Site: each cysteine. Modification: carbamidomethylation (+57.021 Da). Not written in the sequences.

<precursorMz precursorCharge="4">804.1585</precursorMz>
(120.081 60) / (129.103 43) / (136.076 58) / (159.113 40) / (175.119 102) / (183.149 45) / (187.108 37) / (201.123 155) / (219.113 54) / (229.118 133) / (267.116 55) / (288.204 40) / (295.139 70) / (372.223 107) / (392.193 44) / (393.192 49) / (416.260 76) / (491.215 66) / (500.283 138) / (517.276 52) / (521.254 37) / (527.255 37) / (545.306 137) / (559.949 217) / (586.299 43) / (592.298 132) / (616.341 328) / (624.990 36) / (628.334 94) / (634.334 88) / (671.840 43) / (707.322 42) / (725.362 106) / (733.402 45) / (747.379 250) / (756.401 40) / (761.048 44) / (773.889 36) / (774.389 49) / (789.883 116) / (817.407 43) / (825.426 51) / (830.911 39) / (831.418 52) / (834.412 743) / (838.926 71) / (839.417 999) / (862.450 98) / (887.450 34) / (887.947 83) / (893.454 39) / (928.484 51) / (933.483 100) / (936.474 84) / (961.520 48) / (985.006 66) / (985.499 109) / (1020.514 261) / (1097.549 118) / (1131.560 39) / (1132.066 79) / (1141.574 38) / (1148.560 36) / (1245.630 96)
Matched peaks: 175.119 (y1 +R); 288.204 (y2 +L); 416.260 (y3 +Q); 545.306 (y4 +E); 616.341 (y5 +A); 747.379 (y6 +M); 834.412 (y7 +S); 933.483 (y8 +V); 1020.514 (y9 +S); 1148.560 (y10 +Q); 1245.630 (y11 +P); 671.840 (y12^2 +P); 229.118 (b2 +DL); 491.215 (b4 +FD); 789.883 (b13^2); 839.417 (b14^2 +V); 559.949 (b14^3); 887.947 (b15^2 +P); 592.298 (b15^3); 936.474 (b16^2 +P); 985.006 (b17^2 +P); 1097.549 (b19^2 +PQ); 761.048 (b20^3 +S); 1131.560 (y10-NH3); 830.911 (b14-NH3^2); 1132.066 (b20-H2O^2); 201.123 (a2); 159.113 (internal-SV-CO); 187.108 (internal-SV); 517.276 (internal-PPPPQ); 120.081 (immonium F); 831.418 (b14-NH3^2 13C); 985.499 (b17^2 13C)
Top candidate: DLFDMKPFEDALRVPPPPQSVSMAEQLR
Confidence in the match: confident
PTMs: none
Precursor error: +1.6 ppm
Share of listed intensity explained: 73%
Source protein: SHC-transforming protein 1 (SHC1, P29353)
Residues: 457-484

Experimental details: Material from Homo sapiens was analysed. Cleaved with trypsin. Fragmentation by HCD.